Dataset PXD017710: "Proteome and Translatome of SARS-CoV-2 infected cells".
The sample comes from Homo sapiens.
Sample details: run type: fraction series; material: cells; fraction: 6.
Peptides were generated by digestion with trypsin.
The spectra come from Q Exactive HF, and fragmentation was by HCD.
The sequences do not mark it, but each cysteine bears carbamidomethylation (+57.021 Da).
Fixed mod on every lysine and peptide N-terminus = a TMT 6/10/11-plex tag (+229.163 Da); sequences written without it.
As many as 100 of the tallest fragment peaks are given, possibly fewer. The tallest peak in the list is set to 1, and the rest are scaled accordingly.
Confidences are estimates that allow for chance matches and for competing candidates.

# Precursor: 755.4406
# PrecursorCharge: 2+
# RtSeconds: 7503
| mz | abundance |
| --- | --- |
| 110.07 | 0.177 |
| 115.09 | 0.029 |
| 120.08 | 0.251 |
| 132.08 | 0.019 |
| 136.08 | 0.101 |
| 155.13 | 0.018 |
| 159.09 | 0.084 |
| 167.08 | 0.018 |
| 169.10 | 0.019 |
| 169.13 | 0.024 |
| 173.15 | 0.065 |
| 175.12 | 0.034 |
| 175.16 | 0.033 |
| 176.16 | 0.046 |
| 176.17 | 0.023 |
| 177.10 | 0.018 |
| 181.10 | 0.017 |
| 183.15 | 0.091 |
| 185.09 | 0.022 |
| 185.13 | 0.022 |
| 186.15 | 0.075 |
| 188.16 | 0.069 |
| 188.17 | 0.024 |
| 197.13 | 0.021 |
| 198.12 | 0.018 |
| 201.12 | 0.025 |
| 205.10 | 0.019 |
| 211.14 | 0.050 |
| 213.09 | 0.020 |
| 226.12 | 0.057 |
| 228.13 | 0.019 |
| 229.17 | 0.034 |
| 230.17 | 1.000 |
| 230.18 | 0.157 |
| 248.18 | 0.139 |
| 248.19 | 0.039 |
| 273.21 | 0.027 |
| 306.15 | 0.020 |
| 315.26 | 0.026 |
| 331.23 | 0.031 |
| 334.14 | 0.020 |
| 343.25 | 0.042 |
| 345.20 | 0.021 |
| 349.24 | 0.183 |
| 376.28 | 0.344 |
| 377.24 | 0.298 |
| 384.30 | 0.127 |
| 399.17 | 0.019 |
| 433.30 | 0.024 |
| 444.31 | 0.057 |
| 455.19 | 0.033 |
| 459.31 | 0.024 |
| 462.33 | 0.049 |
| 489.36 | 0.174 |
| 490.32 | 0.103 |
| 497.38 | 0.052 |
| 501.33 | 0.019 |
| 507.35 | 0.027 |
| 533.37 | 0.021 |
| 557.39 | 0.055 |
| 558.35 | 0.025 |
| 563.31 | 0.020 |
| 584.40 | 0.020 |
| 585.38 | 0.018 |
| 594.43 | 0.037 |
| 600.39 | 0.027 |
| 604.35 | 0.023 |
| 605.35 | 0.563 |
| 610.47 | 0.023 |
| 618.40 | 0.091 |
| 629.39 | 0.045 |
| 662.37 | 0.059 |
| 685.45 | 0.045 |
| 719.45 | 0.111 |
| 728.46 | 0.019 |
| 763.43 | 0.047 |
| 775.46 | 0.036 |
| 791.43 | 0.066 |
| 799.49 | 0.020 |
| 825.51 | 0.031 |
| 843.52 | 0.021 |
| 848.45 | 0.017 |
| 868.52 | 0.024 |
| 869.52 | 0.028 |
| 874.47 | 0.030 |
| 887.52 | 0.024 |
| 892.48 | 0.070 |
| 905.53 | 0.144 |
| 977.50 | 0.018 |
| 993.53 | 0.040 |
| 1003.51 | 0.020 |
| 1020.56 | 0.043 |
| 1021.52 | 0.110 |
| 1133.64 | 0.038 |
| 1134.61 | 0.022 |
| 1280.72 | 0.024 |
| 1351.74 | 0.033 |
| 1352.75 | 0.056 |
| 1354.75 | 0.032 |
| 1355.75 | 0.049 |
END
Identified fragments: 376.28 = y(1) | 489.36 = y(2) | 618.40 = y(3) | 719.45 = y(4) | 905.53 = y(5) | 1020.56 = y(6) | 1133.64 = y(7) | 377.24 = b(1) | 490.32 = b(2) | 605.35 = b(3) | 791.43 = b(4) | 892.48 = b(5) | 1021.52 = b(6) | 1134.61 = b(7) | 600.39 = y(3)-H2O | 887.52 = y(5)-H2O | 874.47 = b(5)-H2O | 1003.51 = b(6)-H2O | 349.24 = a(1) | 462.33 = a(2) | 763.43 = a(4) | 993.53 = a(6) | 120.08 = F immonium | 159.09 = W immonium | 230.17 = intact tag
Assignment: FLDWTELK [99%]
PTMs: only the fixed ones
Molecular formula: C67[13C]8H114N12[15N]2O18
Monoisotopic mass: 1508.8645 Da
Precursor mass error: +1.4 ppm
Explained intensity: 57%
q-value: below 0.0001
Organism: Homo sapiens
Precursor neutral mass: 1508.867 Da